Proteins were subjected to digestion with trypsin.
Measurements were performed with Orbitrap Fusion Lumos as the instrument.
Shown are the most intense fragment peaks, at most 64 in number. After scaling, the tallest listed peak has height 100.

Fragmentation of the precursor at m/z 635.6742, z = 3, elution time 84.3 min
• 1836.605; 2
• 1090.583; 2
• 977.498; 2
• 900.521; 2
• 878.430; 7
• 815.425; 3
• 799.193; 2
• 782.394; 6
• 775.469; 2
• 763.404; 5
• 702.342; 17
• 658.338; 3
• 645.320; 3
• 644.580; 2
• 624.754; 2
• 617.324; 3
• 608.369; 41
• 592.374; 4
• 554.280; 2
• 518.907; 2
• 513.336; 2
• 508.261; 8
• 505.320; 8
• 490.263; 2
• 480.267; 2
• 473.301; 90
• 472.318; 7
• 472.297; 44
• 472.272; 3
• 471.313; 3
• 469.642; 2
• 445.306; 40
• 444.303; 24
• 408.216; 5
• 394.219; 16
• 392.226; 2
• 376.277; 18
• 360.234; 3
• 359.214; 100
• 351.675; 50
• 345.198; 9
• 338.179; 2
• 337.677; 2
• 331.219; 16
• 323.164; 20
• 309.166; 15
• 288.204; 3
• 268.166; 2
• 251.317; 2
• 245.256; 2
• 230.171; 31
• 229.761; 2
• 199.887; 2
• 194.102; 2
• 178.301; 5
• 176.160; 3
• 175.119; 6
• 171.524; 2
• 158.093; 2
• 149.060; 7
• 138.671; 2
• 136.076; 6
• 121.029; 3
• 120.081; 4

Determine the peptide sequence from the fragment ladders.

With a charge of 3+, the precursor at m/z 635.6742 amounts to 1904.001 Da as a neutral molecule.

y ions read from the C-terminal end; the starting point is water plus a proton (19.018):
y1 376.277: +357.259 = K(+229.16)
y2 505.320: +129.043 = E
y4 763.404: +258.084 = a gap consistent with E + E
y5 878.430: +115.026 = D
y6 977.498: +99.068 = V
y7 1090.583: +113.085 = L/I
Remainder from the last y ion to MH+: 814.43 = a gap of unknown composition

b series, N-terminal end first, starting from the mass of a proton (1.007):
b1 345.198: +344.191 = D with the terminal +229.16
b2 508.261: +163.063 = Y
b3 645.320: +137.059 = H
b4 702.342: +57.022 = G
b5 815.425: +113.083 = L/I

From these steps alone: (tmt)-DYHGLLVD[gap 258.084]EK(tmt). L is written for L/I.

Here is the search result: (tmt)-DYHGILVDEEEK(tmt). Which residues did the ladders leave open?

258.084: EE, 258.085 by calculation
Its calculated mass is 1903.993 Da, and the precursor gives 1904.001.

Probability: 99%
Assignments:
136.08 imm. Y
230.17 intact tag
323.16 b_3++
345.20 b_1+
351.68 b_4++
376.28 y_1+
408.22 b_5++
480.27 a_2+
505.32 y_2+
508.26 b_2+
617.32 a_3+
645.32 b_3+
702.34 b_4+
763.40 y_4+
815.43 b_5+
878.43 y_5+
977.50 y_6+
1090.58 y_7+